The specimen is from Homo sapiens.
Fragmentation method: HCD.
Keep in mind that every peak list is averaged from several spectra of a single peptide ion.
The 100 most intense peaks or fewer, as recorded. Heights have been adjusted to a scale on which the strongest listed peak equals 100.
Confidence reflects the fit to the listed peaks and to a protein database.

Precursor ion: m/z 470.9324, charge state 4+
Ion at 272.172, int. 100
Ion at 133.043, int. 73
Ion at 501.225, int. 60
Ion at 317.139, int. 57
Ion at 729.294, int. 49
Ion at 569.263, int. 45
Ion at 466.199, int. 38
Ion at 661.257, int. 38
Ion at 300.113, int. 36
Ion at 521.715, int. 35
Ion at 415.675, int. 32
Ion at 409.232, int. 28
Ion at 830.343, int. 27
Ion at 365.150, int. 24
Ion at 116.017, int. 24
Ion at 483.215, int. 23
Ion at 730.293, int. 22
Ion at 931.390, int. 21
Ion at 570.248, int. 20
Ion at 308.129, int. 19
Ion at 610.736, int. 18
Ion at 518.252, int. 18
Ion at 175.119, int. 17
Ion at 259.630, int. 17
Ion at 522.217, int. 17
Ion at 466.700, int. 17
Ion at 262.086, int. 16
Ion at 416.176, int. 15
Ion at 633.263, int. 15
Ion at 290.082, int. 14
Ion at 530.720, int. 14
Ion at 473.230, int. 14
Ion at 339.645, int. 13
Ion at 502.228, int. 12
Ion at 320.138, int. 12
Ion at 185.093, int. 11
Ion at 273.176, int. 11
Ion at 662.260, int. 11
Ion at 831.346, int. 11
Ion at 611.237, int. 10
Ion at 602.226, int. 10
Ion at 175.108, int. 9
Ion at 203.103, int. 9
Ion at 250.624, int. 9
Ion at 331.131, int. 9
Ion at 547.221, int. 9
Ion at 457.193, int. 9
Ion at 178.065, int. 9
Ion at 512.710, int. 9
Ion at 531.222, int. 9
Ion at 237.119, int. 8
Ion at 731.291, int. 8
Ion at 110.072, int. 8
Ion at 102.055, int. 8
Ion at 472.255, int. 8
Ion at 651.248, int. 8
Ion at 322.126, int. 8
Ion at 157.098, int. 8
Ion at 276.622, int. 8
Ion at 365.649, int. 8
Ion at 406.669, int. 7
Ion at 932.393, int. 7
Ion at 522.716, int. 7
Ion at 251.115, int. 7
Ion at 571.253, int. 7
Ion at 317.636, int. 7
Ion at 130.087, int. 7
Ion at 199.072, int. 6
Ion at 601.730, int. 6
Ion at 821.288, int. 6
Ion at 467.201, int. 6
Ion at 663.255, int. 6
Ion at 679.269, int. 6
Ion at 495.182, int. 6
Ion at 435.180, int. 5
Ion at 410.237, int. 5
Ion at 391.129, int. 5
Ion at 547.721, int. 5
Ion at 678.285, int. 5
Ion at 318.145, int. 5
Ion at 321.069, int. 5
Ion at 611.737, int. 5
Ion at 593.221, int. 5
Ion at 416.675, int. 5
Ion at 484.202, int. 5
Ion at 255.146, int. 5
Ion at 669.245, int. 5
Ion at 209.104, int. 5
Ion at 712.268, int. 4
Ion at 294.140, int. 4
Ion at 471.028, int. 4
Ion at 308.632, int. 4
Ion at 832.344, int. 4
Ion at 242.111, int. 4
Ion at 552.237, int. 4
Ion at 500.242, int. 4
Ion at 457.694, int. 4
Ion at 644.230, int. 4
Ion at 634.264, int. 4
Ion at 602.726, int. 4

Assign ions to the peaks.
175.119 [y1 +R]; 272.172 [y2 +P]; 409.232 [y3 +H]; 569.263 [y4 +C[+57.0215]]; 729.294 [y5 +C[+57.0215]]; 365.150 [y5++]; 830.343 [y6 +T]; 415.675 [y6++]; 931.390 [y7 +T]; 466.199 [y7++]; 530.720 [y8++ +E]; 610.736 [y9++ +C[+57.0215]]; 317.139 [b2 +C[+57.0215]R]; 501.225 [b4 +PS]; 251.115 [b4++]; 661.257 [b5 +C[+57.0215]]; 331.131 [b5++]; 821.288 [b6 +C[+57.0215]]; 255.146 [y2-NH3]; 552.237 [y4-NH3]; 276.622 [y4-NH3++]; 712.268 [y5-NH3]; 406.669 [y6-H2O++]; 457.193 [y7-H2O++]; 521.715 [y8-H2O++]; 601.730 [y9-H2O++]; 602.226 [y9-NH3++]; 300.113 [b2-NH3]; 483.215 [b4-H2O]; 484.202 [b4-NH3]; 242.111 [b4-H2O++]; 644.230 [b5-NH3]; 322.126 [b5-H2O++]; 133.043 [a1]; 473.230 [a4]; 633.263 [a5]; 157.098 [int. PS-CO]; 175.108 [int. TT-CO]; 185.093 [int. PS]; 203.103 [int. TT]; 262.086 [int. TC[+57.0215]]; 290.082 [int. C[+57.0215]E]; 321.069 [int. C[+57.0215]C[+57.0215]]; 391.129 [int. C[+57.0215]ET]; 102.055 [immonium E]; 110.072 [immonium H]; 273.176 [y2 isotope]; 318.145 [b2 isotope]; 365.649 [y5++ isotope]; 410.237 [y3 isotope]; 416.176 [y6++ isotope]; 416.675 [y6++ 2nd isotope]; 457.694 [y7-H2O++ isotope]; 466.700 [y7++ isotope]; 467.201 [y7++ 2nd isotope]; 502.228 [b4 isotope]; 522.217 [y8-H2O++ isotope]; 522.716 [y8-H2O++ 2nd isotope]; 531.222 [y8++ isotope]; 602.726 [y9-NH3++ isotope]; 611.237 [y9++ isotope]; 611.737 [y9++ 2nd isotope]; 634.264 [a5 isotope]; 662.260 [b5 isotope]; 663.255 [b5 2nd isotope]; 730.293 [y5 isotope]; 731.291 [y5 2nd isotope]; 831.346 [y6 isotope]; 832.344 [y6 2nd isotope]; 932.393 [y7 isotope]

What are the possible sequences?
  C[+57.0215]RPSC[+57.0215]C[+57.0215]ETTC[+57.0215]C[+57.0215]HPR | near certain, 99%

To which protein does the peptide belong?
Keratin-associated protein 4-9 (KRTAP4-9, Q9BYQ8), residues 105 to 118.

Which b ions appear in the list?
b2, b4, b5 and b6.

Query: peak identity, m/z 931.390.
m/z 931.390 is due to y7, that is, the last 7 residues (TTCCHPR), charge 1+.

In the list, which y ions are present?
y1, y2, y3, y4, y5, y6, y7, y8 and y9.